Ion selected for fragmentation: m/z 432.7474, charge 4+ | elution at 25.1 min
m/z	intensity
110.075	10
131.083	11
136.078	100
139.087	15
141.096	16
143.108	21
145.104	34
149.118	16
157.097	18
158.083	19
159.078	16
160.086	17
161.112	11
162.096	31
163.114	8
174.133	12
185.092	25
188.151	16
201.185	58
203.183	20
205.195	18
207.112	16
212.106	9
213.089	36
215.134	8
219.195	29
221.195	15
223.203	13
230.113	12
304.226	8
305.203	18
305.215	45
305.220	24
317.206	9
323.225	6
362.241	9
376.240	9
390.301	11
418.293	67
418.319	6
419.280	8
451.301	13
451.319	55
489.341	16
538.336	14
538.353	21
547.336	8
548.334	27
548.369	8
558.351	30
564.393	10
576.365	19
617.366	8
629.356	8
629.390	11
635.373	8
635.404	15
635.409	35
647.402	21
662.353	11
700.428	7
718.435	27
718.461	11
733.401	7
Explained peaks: y1 451.32, y2 538.35, y3 635.40, b1 418.29, b2 489.34, b3 576.37, b4 647.40, b5 718.44, y4-17 733.40, b3-18 558.35, b4-18 629.39, b5-18 700.43, a1 390.30, a3 548.37, internal ASA 230.11, immonium Y 136.08, whole tag 305.22
Leading candidate: (itraq8)-LASAAYPDPSK(itraq8) - confident
Chemical formula: C64[13C]14H126N18[15N]2O23; Monoisotopic mass: 1726.9715 Da; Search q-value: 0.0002; Measured neutral mass: 1726.960 Da; Stretches of unproven order: Y6-D8

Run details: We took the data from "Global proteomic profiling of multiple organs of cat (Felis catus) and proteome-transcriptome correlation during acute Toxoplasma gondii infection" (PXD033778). Taxon: Felis catus. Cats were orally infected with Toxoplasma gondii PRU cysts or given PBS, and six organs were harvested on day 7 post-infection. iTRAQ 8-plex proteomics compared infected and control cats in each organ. The sample: time: 7 days post-infection. Protein cleavage by trypsin. MS instrument: TripleTOF 5600.